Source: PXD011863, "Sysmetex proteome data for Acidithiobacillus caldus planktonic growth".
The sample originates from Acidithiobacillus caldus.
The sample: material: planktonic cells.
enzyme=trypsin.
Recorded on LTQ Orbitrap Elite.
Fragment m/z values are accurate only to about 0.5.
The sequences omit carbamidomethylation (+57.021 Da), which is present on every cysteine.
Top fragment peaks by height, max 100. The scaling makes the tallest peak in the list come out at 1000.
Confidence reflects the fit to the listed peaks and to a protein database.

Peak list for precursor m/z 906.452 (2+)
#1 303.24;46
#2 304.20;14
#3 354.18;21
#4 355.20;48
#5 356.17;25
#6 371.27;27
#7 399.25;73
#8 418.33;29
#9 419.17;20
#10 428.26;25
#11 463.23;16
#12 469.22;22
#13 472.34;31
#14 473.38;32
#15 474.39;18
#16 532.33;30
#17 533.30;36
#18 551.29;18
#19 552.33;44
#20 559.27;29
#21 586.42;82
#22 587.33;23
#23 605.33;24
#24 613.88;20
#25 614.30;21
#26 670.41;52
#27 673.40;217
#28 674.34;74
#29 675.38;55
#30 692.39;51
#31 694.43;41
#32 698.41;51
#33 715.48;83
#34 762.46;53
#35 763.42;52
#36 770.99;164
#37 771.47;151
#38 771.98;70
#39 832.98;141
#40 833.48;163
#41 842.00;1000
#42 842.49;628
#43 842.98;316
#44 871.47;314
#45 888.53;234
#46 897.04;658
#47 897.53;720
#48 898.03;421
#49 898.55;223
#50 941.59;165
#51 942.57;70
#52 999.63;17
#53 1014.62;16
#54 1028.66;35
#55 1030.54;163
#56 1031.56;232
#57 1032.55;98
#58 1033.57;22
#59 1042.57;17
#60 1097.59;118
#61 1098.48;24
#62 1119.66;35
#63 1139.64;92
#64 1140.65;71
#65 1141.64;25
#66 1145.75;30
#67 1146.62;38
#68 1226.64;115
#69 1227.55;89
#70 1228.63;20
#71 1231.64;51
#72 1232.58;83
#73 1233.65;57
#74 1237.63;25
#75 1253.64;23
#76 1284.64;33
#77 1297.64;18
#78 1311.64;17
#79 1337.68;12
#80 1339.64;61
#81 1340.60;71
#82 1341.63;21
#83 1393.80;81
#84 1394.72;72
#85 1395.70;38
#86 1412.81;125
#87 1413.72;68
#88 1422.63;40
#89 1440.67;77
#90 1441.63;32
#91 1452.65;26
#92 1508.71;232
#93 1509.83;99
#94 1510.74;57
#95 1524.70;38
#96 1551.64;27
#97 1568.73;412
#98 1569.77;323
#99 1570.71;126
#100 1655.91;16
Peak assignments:
| m/z | ion |
|---|---|
| 355.20 | y3-NH3 |
| 428.26 | b4 |
| 473.38 | y4 |
| 559.27 | b5 |
| 586.42 | y5 |
| 587.33 | y5 isotope |
| 673.40 | b6 |
| 674.34 | b6 isotope |
| 698.41 | y6-NH3 |
| 715.48 | y6 |
| 770.99 | y13++ |
| 833.48 | b15++ |
| 871.47 | b8 |
| 897.53 | prec-H2O++ |
| 941.59 | y8 |
| 942.57 | y8 isotope |
| 1042.57 | y9 |
| 1097.59 | b10 |
| 1098.48 | b10 isotope |
| 1139.64 | y10 |
| 1140.65 | y10 isotope |
| 1226.64 | b11 |
| 1227.55 | b11 isotope |
| 1253.64 | y11 |
| 1339.64 | b12 |
| 1412.81 | a13 |
| 1440.67 | b13 |
| 1441.63 | b13 isotope |
| 1568.73 | b14 |
| 1569.77 | b14 isotope |
| 1655.91 | y14 |
Suggested sequence: VGDRMNPTPEELTQPK (0.99)
Calculated mass: 1810.8883 Da | Intensity explained: 37% | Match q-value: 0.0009 | Protein match: Uncharacterized protein (BAE27_01000, A0A1E7YRZ1) | Organism: Acidithiobacillus caldus | Neutral mass: 1810.889 Da